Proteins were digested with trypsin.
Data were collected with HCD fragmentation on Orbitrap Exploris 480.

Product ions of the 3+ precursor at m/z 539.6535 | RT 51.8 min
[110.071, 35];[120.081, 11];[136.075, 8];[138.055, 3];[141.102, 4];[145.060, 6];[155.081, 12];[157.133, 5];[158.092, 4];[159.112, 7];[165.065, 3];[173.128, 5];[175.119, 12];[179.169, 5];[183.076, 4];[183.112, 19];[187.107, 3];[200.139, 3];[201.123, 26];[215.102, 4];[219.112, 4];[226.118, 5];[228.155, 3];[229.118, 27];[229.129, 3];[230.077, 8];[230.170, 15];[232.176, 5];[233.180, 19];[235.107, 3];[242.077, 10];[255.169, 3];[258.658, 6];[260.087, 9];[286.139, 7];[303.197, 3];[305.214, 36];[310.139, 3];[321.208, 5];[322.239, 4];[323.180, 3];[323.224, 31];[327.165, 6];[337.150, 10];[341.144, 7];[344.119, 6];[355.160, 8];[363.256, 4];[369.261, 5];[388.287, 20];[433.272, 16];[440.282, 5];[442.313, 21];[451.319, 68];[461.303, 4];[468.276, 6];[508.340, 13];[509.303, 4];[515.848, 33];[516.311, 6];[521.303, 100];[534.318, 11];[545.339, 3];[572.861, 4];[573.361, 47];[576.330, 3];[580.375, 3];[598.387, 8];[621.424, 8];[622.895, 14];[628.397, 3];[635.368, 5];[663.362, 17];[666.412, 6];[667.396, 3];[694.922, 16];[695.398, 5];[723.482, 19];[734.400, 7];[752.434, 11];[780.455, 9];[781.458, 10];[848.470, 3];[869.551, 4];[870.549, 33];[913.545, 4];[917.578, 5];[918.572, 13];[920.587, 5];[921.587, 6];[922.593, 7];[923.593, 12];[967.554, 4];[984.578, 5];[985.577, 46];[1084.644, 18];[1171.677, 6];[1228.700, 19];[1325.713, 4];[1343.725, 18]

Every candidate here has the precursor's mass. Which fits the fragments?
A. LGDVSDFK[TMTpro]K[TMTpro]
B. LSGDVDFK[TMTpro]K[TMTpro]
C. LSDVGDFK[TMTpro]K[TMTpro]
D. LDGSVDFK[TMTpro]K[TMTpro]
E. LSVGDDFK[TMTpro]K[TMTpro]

D, sequence LDGSVDFK[TMTpro]K[TMTpro]. Matched b and y ions stand at 7 for A, 7 for B, 6 for C, 10 for D and 6 for E.

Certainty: very high, 99%
Peak identities: 120.081 -> imm(F), 201.123 -> a2, 229.118 -> b2, 242.077 -> internal DGS-H2O, 260.087 -> internal DGS, 286.139 -> b3, 305.214 -> tag ion, 355.160 -> b4-H2O, 442.313 -> y2++, 451.319 -> y1, 515.848 -> y3++, 573.361 -> y4++, 622.895 -> y5++, 666.412 -> y6++, 694.922 -> y7++, 695.398 -> internal DFK[TMTpro], 752.434 -> y8++